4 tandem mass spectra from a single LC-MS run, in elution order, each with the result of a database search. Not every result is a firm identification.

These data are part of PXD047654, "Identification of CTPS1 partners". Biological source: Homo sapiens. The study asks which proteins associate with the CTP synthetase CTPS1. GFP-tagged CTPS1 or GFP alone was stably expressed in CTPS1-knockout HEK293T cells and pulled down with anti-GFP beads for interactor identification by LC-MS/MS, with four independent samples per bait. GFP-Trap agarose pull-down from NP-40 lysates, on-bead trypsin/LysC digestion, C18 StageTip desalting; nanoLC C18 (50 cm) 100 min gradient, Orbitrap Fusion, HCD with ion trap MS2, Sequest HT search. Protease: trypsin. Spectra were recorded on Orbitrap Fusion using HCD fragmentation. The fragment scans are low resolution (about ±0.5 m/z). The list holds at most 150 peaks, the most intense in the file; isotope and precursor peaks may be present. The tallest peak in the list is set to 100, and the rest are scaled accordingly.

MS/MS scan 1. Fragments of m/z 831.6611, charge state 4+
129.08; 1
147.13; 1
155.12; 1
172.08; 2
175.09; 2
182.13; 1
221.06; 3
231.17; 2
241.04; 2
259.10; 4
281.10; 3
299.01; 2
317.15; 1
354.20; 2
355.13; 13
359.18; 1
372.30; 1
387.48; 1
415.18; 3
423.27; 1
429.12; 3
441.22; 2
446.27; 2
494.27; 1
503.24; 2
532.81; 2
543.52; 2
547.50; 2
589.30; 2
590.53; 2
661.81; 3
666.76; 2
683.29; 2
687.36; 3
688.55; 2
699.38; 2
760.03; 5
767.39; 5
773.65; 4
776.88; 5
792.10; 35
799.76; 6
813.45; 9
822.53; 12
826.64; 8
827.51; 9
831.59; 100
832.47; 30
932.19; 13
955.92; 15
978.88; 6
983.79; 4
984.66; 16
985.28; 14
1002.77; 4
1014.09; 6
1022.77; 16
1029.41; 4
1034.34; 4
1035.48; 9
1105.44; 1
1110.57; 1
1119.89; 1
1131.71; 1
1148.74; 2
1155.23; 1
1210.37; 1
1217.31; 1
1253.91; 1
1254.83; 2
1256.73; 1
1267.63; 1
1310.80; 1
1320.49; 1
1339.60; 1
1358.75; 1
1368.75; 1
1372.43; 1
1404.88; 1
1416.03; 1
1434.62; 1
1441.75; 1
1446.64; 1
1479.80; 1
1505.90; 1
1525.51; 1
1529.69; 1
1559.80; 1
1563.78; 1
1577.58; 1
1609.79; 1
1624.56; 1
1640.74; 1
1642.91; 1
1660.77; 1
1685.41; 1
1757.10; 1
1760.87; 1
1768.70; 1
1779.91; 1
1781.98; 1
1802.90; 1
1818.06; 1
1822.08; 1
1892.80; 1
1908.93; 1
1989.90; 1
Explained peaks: 147.13 -> y1 | 317.15 -> y3 | 446.27 -> y4 | 281.10 -> y5++ | 1267.63 -> y12 | 983.79 -> y19++ | 1034.34 -> y20++ | 1148.74 -> y22++ | 932.19 -> y26+++ | 955.92 -> y27+++ | 984.66 -> y28+++ | 259.10 -> b2 | 372.30 -> b3 | 1256.73 -> b11 | 129.08 -> y1-H2O | 429.12 -> y4-NH3 | 687.36 -> y7-H2O | 760.03 -> y22-H2O+++ | 241.04 -> b2-H2O | 354.20 -> b3-H2O | 441.22 -> b4-H2O | 1110.57 -> b10-H2O | 231.17 -> a2
Shortlist:
#1 EELSAVERLTQTSGQSTHTHKEPASGDEGIK isolated at M+1 (very strong, 98%)
Modified residues: none
Formula: C137H224N42O54
Monoisotopic mass: 3321.6073 Da
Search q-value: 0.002
Measured neutral mass: 3322.615 Da (M+1 peak)

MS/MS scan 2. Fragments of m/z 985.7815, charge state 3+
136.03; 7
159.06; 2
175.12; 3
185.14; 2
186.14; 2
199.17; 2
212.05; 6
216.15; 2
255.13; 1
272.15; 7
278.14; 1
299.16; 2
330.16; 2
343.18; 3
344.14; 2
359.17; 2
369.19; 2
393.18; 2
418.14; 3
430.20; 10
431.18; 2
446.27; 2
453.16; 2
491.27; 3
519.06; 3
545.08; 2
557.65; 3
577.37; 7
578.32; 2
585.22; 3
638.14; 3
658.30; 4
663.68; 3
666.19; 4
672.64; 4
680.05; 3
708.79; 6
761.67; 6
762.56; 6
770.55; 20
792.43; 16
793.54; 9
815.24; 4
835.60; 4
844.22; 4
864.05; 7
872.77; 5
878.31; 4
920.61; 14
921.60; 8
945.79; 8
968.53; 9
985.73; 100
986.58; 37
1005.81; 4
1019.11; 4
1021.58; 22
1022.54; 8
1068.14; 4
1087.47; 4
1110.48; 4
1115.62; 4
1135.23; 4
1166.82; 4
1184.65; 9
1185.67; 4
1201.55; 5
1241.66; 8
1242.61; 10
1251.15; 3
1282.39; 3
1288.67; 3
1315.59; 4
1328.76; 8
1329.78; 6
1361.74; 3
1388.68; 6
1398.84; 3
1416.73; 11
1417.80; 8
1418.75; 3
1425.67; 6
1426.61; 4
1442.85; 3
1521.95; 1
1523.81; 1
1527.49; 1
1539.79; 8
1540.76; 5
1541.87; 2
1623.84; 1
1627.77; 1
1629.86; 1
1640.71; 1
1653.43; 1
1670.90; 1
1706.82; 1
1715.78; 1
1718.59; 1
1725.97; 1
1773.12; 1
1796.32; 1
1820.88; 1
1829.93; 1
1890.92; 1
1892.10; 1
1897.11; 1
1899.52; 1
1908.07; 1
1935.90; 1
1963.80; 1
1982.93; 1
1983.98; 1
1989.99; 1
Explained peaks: 175.12 -> y1 | 272.15 -> y2 | 343.18 -> y3 | 430.20 -> y4 | 577.37 -> y5 | 792.43 -> y7 | 920.61 -> y8 | 1021.58 -> y9 | 1184.65 -> y10 | 1241.66 -> y11 | 1328.76 -> y12 | 1442.85 -> y13 | 1539.79 -> y14 | 770.55 -> y14++ | 878.31 -> y16++ | 1087.47 -> y20++ | 1282.39 -> y23++ | 278.14 -> b3 | 393.18 -> b4 | 1201.55 -> b11 | 1315.59 -> b12 | 658.30 -> b12++ | 1416.73 -> b13 | 708.79 -> b13++ | 1627.77 -> b15 | 255.13 -> y2-NH3 | 1425.67 -> y13-NH3 | 761.67 -> y14-H2O++ | 1623.84 -> y15-NH3 | 136.03 -> Y immonium | 431.18 -> y4 iso1 | 578.32 -> y5 iso1 | 793.54 -> y7 iso1 | 1022.54 -> y9 iso1 | 1185.67 -> y10 iso1 | 1329.78 -> y12 iso1 | 1417.80 -> b13 iso1 | 1426.61 -> y13-NH3 iso1 | 1540.76 -> y14 iso1
Shortlist:
#1 GGYDGYR(me)PSFSNTPNSGYTQSQFSAPR (moderate, 75%)
Measured neutral mass: 2954.323 Da

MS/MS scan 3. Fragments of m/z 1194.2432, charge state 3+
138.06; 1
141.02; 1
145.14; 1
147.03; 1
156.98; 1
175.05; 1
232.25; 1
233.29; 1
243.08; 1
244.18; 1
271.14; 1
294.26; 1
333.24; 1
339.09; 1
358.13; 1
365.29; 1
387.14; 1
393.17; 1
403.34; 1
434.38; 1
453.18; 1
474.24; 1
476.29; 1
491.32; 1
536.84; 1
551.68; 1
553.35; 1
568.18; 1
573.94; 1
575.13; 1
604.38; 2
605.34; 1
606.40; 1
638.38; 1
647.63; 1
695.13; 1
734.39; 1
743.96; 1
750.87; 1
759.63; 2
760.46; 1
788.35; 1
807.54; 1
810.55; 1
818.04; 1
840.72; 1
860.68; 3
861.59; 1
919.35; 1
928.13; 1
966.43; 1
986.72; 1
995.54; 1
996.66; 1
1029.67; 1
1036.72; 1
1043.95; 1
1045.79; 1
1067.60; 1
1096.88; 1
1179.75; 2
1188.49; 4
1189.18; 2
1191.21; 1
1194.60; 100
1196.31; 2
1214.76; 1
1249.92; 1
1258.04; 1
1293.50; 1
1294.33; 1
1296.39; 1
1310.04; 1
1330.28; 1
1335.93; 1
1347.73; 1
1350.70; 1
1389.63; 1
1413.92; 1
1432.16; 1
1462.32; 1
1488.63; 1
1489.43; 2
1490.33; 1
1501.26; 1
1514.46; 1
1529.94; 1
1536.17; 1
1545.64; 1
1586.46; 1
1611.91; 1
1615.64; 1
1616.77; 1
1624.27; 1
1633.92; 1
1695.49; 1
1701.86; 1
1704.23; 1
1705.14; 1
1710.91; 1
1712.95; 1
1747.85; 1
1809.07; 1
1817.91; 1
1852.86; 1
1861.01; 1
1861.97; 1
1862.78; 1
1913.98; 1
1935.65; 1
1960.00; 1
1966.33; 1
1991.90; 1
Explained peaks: 175.05 -> y1 | 232.25 -> y2 | 333.24 -> y3 | 491.32 -> y5 | 604.38 -> y6 | 573.94 -> y11++ | 638.38 -> y12++ | 695.13 -> y13++ | 759.63 -> y14++ | 860.68 -> y16++ | 1293.50 -> y25++ | 1350.70 -> y26++ | 1029.67 -> y29+++ | 294.26 -> b3 | 995.54 -> b9 | 1861.01 -> b18 | 1488.63 -> b28++ | 605.34 -> y6 iso1 | 996.66 -> b9 iso1 | 1861.97 -> b18 iso1
Shortlist:
#1 VGHVTERTDASSASSFLDSDELERTGIDLGTTGR isolated at M+1 (moderate, 70%)
#2 VGHVTER(cit)TDASSASSFLDSDELERTGIDLGTTGR (very weak, 10%)
Measured neutral mass: 3579.708 Da (M+1 peak)

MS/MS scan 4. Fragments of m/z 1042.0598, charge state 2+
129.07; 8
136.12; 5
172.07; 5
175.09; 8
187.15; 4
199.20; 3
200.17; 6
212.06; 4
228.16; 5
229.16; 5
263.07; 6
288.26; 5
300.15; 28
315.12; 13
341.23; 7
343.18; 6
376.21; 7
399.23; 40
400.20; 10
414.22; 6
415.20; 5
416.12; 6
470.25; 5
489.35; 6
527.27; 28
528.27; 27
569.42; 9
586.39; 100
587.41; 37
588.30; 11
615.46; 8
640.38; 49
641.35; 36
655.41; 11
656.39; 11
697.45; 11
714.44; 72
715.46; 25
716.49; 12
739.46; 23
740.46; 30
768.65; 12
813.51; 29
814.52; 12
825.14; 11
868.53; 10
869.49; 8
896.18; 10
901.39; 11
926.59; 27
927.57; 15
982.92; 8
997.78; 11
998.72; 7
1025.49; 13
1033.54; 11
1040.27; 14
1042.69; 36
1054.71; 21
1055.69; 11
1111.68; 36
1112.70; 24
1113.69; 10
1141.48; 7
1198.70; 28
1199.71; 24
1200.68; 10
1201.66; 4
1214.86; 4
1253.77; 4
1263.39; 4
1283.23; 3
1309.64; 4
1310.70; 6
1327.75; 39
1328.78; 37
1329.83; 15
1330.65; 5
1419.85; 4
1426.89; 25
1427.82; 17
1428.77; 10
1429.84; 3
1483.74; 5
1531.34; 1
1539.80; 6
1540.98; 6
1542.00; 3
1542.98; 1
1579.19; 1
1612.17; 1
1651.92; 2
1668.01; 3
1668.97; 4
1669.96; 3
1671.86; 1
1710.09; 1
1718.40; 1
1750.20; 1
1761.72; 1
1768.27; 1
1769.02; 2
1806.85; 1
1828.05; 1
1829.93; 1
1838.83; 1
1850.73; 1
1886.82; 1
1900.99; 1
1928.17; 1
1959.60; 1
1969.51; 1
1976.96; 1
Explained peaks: none
Shortlist: no confident match
Measured neutral mass: 2082.105 Da